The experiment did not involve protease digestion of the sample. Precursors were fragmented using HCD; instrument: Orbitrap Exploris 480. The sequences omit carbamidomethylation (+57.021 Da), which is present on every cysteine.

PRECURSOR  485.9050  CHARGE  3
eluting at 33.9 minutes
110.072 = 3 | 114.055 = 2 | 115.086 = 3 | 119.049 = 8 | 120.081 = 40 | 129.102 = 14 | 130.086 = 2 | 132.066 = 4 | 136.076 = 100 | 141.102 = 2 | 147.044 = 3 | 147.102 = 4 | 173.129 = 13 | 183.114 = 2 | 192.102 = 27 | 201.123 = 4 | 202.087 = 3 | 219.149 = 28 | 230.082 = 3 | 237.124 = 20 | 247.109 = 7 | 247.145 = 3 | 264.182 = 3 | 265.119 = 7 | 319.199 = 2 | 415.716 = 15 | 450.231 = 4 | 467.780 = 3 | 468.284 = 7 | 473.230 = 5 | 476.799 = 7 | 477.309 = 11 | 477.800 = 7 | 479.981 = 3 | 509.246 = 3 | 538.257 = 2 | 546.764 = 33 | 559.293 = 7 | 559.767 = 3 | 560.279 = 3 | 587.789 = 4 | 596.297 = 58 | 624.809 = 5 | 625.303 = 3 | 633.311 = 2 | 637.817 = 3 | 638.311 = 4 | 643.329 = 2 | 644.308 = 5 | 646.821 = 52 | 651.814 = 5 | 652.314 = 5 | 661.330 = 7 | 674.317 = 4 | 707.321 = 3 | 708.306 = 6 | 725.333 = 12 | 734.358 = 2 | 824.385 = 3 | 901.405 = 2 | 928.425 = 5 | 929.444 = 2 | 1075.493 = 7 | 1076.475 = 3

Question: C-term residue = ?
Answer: Glycine, symbol G.

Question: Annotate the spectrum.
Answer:
* 120.081 = imm. F
* 136.076 = imm. Y
* 173.129 = internal TV-CO
* 183.114 = internal TV-H2O
* 201.123 = internal TV
* 219.149 = internal VF-CO
* 237.124 = a2
* 247.109 = b2-H2O
* 247.145 = internal VF
* 265.119 = b2
* 415.716 = y7++
* 473.230 = y8++
* 546.764 = y9++
* 559.293 = y5
* 587.789 = y10-NH3++
* 596.297 = y10++
* 637.817 = y11-H2O++
* 638.311 = y11-NH3++
* 646.821 = y11++
* 674.317 = y6
* 928.425 = y8-NH3
* 1075.493 = y9-NH3

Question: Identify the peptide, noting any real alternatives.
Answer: YTVFDRDNNRVG [very strong]

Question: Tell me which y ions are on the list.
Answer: y5, y6, y7, y8, y9, y10 and y11.

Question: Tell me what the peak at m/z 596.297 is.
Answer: For m/z 596.297, the assignment is y10++: the last 10 residues (VFDRDNNRVG), charge 2+.

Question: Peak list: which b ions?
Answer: b2.